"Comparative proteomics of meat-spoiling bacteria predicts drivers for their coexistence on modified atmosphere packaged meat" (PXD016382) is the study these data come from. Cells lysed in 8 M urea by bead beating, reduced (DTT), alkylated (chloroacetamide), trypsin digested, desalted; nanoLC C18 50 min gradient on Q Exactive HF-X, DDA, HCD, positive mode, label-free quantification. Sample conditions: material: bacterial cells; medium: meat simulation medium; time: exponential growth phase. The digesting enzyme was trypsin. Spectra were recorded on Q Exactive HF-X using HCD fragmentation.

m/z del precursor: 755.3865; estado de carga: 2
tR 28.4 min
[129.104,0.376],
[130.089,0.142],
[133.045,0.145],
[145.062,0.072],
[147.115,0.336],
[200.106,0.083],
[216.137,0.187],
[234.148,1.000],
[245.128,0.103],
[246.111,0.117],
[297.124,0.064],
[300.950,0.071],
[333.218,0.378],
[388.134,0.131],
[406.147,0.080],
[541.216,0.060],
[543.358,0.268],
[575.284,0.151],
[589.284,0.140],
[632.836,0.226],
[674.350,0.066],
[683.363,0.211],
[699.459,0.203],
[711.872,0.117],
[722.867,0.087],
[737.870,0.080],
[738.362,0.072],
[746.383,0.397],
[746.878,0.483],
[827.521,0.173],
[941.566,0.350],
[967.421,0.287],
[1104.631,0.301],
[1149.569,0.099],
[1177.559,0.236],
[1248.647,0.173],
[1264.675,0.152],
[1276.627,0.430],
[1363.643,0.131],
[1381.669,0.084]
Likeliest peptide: SGTC(+57.02)YNQRPIVSK
Probability correct: 0.99
Modified residues: carbamidomethylation on C4; Formula: C63H104N20O21S; Calculated mass: 1508.7406 Da; Bonds covered: 11 of 12; Protein: DNA-directed RNA polymerase subunit beta (rpoB, A0AAW8RC42); Position in protein: 719-731; Precursor neutral mass: 1508.758 Da; Order not fixed by the main ion series: P9-I10
Ion assignments: y1 147.115; y2 234.148; y3 333.218; y5 543.358; y6 699.459; y7 827.521; y8 941.566; y9 1104.631; y10 1264.675; y10++ 632.836; y11++ 683.363; y12++ 711.872; b2 145.062; b3 246.111; b4 406.147; b8 967.421; b10 1177.559; b10++ 589.284; b11 1276.627; y1-H2O 129.104; y1-NH3 130.089; y2-H2O 216.137; y11-H2O++ 674.350; b4-H2O 388.134; a10 1149.569; precursor-H2O++ 746.383; precursor-NH3++ 746.878; imm C(cam) 133.045